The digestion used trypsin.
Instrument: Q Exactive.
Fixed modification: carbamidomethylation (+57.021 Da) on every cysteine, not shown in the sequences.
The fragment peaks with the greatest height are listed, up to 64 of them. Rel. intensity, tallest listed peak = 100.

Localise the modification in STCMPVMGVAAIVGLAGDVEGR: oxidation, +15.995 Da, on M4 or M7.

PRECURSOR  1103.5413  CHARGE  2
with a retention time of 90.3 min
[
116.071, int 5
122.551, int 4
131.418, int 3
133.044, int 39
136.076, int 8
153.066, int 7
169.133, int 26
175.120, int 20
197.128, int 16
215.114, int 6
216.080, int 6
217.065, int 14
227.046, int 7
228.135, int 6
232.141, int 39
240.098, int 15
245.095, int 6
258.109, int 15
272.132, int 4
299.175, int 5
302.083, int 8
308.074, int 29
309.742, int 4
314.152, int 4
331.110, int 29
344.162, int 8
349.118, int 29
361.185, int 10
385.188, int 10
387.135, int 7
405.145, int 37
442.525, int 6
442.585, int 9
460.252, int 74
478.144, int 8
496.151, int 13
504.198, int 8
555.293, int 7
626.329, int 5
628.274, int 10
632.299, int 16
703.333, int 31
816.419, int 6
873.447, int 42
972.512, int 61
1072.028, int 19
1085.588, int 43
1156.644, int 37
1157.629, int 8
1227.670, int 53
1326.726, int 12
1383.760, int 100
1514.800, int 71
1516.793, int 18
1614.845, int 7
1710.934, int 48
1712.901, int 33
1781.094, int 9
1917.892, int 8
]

The site turns out to be M4: STCM[+15.9949]PVMGVAAIVGLAGDVEGR. Ion(s) b4 at 496.151, y16 at 1514.800 and y18 at 1710.934: match for M4, no match for M7.

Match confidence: confident, 99%
Ions assigned:
133.044	immonium C(cam)
169.133	internal-PV-CO
175.120	y1
197.128	internal-PV
215.114	y2-NH3
228.135	internal-GVA
232.141	y2
245.095	internal-M[+15.9949]P
308.074	internal-CM[+15.9949]
331.110	b3-H2O
344.162	y3-NH3
349.118	b3
361.185	y3
385.188	internal-PVMG
460.252	y4
478.144	b4-H2O
496.151	b4
504.198	internal-CM[+15.9949]PV
555.293	internal-PVMGVA
628.274	b6-CH4SO
632.299	y6
703.333	y7
816.419	y8
873.447	y9
972.512	y10
1085.588	y11
1156.644	y12
1227.670	y13
1326.726	y14
1383.760	y15
1514.800	y16
1710.934	y18